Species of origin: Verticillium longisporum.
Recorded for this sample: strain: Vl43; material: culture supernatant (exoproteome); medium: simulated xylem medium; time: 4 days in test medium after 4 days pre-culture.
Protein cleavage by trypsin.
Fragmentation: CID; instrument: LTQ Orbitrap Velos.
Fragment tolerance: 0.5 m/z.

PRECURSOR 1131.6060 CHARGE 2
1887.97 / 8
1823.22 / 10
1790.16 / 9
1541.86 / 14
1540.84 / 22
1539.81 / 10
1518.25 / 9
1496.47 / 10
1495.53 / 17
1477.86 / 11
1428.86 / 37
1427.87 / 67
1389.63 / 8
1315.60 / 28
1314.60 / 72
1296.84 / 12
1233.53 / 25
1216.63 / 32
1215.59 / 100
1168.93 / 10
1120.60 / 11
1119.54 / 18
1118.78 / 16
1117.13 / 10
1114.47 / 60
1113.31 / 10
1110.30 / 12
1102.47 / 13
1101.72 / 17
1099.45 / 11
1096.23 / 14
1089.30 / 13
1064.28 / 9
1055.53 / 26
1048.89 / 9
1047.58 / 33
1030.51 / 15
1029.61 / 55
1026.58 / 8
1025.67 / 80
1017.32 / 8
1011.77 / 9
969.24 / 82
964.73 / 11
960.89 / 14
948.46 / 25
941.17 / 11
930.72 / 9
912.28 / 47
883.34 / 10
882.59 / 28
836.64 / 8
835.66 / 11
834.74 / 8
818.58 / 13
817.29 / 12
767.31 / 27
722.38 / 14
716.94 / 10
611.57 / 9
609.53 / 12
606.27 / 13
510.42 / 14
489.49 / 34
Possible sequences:
#1 VLIGGPGQIIVADFDGTSFDLK (99%)
Mods: none; Molecular formula: C104H164N24O32; Error: +1.4 ppm; Explained intensity: 63%; Bond coverage: 13 of 21; Stretches of unproven order: V1-L2, P6-Q8, G16-T17, S18-F19, D20-K22
Explained peaks:
m/z 1215.59: y11
m/z 969.24: y19 2+
m/z 1025.67: y20 2+
m/z 1314.60: y12
m/z 1427.87: y13
m/z 1029.61: y9
m/z 912.28: y17 2+
m/z 1428.86: y13 isotope
m/z 1047.58: b11
m/z 1216.63: y11 isotope
m/z 1315.60: y12 isotope
m/z 882.59: y8
m/z 767.31: y7
m/z 948.46: b10
m/z 1540.84: y14
m/z 1101.72: b12-NH3
m/z 1118.78: b12
m/z 1030.51: y9 isotope
m/z 1541.86: y14 isotope
m/z 722.38: b8
m/z 818.58: b9-NH3
m/z 609.53: y5
m/z 1477.86: b15-H2O
m/z 835.66: b9
m/z 930.72: b10-H2O
m/z 1887.97: b19